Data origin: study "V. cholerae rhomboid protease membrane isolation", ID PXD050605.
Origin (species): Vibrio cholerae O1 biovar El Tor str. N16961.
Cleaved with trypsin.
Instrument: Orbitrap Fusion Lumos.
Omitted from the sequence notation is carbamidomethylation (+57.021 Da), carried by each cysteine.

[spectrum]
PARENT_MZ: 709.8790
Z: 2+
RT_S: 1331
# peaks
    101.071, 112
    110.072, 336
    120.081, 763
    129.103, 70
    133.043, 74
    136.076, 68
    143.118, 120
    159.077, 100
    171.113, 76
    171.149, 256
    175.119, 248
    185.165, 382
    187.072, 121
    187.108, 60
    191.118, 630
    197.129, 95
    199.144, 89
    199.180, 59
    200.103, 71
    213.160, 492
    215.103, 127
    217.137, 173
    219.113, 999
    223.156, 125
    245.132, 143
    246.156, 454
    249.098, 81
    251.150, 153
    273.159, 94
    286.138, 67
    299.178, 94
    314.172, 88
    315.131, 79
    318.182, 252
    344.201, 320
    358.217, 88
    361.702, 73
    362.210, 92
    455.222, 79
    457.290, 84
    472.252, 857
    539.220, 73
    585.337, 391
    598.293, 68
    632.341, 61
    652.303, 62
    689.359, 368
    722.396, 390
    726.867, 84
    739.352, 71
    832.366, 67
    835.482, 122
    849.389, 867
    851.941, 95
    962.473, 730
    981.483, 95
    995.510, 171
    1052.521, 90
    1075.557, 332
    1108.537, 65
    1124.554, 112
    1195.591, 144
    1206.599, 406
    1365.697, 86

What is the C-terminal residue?
Residue: arginine (R).

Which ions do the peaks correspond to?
{"175.12": "y1 +R", "632.34": "y5", "689.36": "y6 +G", "849.39": "y7 +C", "962.47": "y8 +L", "1075.56": "y9 +L", "1206.60": "y10 +M", "213.16": "b2 +LV", "344.20": "b3 +M", "457.29": "b4 +L", "832.37": "y7-NH3", "185.17": "a2", "358.22": "internal MLL", "133.04": "imm. C(cam)"}

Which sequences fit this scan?
LVMLLCGTENIR (0.99)
Probable co-eluting peptide: FAVVDAQSGEQHLSGLAECLHLPEAR (4+, m/z 709.35): b2 219.11, y2 246.16, b3 318.18, y4 472.25, y5 585.34, y6 722.40, y7 835.48, y8 995.51, y9 1124.55, y10 1195.59, y12 1365.70